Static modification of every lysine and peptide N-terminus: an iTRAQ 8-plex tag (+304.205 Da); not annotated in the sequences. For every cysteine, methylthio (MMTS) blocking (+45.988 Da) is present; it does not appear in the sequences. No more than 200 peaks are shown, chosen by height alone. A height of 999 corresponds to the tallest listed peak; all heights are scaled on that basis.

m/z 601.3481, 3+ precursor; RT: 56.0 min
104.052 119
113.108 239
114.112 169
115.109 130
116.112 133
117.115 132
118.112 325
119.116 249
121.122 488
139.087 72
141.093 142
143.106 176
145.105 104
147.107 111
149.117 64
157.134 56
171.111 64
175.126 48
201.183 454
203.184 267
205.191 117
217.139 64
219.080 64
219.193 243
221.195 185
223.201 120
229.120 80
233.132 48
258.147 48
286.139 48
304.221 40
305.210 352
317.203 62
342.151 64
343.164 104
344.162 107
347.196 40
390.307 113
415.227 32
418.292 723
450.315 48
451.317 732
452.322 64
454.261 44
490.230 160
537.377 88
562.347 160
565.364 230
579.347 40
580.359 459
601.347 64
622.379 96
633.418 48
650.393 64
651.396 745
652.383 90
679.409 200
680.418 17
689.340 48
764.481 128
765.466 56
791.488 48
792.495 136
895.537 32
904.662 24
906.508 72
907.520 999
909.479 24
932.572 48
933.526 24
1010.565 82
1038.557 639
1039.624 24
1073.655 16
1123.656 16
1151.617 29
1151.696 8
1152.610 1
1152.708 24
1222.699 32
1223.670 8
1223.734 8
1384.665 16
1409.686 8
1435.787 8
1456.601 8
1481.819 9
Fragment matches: 451.32 is y1, 580.36 is y2, 651.40 is y3, 764.48 is y4, 895.54 is y5, 1010.57 is y6, 418.29 is b1, 565.36 is b2, 622.38 is b3, 679.41 is b4, 792.50 is b5, 907.52 is b6, 1038.56 is b7, 1222.70 is b9, 562.35 is y2-H2O, 317.20 is y3-H2O(2+), 390.31 is a1, 537.38 is a2, 601.35 is precursor(3+), 171.11 is int GL, 229.12 is int LD, 286.14 is int GLD, 104.05 is imm(M), 305.21 is tag ion, 113.11 is reporter, 114.11 is reporter, 115.11 is reporter, 116.11 is reporter, 117.12 is reporter, 118.11 is reporter, 119.12 is reporter, 121.12 is reporter, 452.32 is y1 13C, 680.42 is b4 13C
ID: IFGGLDMLAEK, probability 0.99
PTMs: only the fixed ones
Formula: C68[13C]14H136N18[15N]2O22S
Monoisotopic mass: 1801.0269 Da
Matched intensity: 69%
Bond coverage: 10 of 10
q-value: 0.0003
Protein's organism: Homo sapiens
Neutral mass: 1801.022 Da
Order taken from the database: none

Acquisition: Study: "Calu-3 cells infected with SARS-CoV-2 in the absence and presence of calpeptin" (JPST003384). Source species: Homo sapiens. Experimental condition: strain: Calu-3; material: cells. Digestion: trypsin. Data were collected on TripleTOF 5600.